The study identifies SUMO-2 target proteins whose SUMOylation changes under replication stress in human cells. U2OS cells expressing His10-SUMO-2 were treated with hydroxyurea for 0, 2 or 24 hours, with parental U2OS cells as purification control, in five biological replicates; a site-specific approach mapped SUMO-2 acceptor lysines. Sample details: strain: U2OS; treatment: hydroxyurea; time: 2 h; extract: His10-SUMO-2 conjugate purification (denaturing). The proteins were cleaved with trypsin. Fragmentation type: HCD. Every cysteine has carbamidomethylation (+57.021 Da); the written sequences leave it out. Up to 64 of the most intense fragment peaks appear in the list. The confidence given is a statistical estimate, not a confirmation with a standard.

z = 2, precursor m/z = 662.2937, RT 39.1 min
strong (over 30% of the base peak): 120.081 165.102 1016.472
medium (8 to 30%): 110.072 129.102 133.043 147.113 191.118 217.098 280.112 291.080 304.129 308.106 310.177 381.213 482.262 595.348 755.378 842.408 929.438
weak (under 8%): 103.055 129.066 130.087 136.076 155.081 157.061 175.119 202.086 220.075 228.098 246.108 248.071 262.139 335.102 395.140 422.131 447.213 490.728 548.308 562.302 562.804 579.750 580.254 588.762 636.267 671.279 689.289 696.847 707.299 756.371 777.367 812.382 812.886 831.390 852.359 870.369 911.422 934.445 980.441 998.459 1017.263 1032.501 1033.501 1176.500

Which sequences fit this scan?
{"FCSSSCITAYK": "good, 90%"}

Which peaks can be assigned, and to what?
{"y1": 147.113, "y2": 310.177, "y3": 381.213, "y4": 482.262, "y5": 595.348, "y6": 755.378, "y7": 842.408, "y8": 929.438, "y9": 1016.472, "y10": 1176.500, "y10^2": 588.762, "b2": 308.106, "b3": 395.140, "y1-H2O": 129.102, "y1-NH3": 130.087, "y8-H2O": 911.422, "y9-H2O": 998.459, "y10-H2O^2": 579.750, "a2": 280.112, "int CS-CO": 220.075, "int CS": 248.071, "int CSS": 335.102, "int CSSS": 422.131, "F immonium": 120.081, "C(cam) immonium": 133.043, "Y immonium": 136.076, "y10-H2O^2 13C": 580.254}

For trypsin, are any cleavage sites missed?
No missed sites.

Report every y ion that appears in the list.
y1, y2, y3, y4, y5, y6, y7, y8, y9 and y10.

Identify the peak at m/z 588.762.
Assignment for m/z 588.762: y10^2, i.e. the last 10 residues (CSSSCITAYK), charge 2+.